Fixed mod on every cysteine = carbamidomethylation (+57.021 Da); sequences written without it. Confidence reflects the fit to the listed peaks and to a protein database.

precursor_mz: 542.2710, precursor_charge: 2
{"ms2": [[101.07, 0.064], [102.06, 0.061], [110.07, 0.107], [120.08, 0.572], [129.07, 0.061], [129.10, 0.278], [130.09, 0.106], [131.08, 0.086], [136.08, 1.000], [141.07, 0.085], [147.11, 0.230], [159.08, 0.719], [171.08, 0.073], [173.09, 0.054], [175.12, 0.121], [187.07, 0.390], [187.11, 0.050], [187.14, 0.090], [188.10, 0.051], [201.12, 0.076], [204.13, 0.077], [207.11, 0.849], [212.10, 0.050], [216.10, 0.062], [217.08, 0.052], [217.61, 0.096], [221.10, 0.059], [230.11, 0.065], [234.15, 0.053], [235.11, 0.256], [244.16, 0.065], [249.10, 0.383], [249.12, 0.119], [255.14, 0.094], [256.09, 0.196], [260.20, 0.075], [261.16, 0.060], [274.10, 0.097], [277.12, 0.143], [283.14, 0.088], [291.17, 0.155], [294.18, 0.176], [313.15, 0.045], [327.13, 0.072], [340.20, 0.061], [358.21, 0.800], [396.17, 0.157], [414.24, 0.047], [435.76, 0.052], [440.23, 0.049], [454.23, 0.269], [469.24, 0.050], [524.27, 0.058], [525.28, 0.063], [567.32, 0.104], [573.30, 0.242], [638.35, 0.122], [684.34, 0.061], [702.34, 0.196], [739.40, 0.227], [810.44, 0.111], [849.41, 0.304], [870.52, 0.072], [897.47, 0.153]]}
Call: DASATAIYGSK, 0.99
Mods: none; Bond coverage: 9 of 10; Precursor neutral mass: 1082.527 Da; Order not shown by the fragments: D1-A2
Assigned peaks:
136.08,immonium Y
159.08,a2
187.07,b2
129.10,y1-H2O
454.23,y4
147.11,y1
739.40,y7
256.09,b3-H2O
291.17,y3
897.47,y9
638.35,y6
810.44,y8
130.09,y1-NH3
567.32,y5
274.10,b3
327.13,b4-H2O
230.11,int. ASA
234.15,y2
212.10,int. ASA-H2O
440.23,y9-H2O++

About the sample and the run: Digestion protease: trypsin. The spectra were recorded with HCD fragmentation.